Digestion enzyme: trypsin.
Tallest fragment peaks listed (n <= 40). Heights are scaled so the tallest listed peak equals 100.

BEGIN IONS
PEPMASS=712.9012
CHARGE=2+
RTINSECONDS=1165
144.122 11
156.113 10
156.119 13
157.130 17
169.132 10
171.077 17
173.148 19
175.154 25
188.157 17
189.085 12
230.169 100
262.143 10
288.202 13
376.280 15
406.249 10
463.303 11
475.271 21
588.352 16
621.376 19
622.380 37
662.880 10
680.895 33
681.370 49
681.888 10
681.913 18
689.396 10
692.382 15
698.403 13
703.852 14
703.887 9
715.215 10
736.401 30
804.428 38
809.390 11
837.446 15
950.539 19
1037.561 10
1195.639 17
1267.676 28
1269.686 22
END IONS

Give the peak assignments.
230.169 (cleaved tag), 376.280 (y1), 463.303 (y2), 475.271 (b3), 588.352 (b4), 621.376 (y4), 689.396 (b5), 703.887 (p-H2O^2), 736.401 (y5), 804.428 (b6), 837.446 (y6), 950.539 (y7), 1037.561 (y8)

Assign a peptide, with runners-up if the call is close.
(+229.16)-ASSLTDSASK(+229.16)
How sure: 0.99

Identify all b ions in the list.
b3, b4, b5 and b6.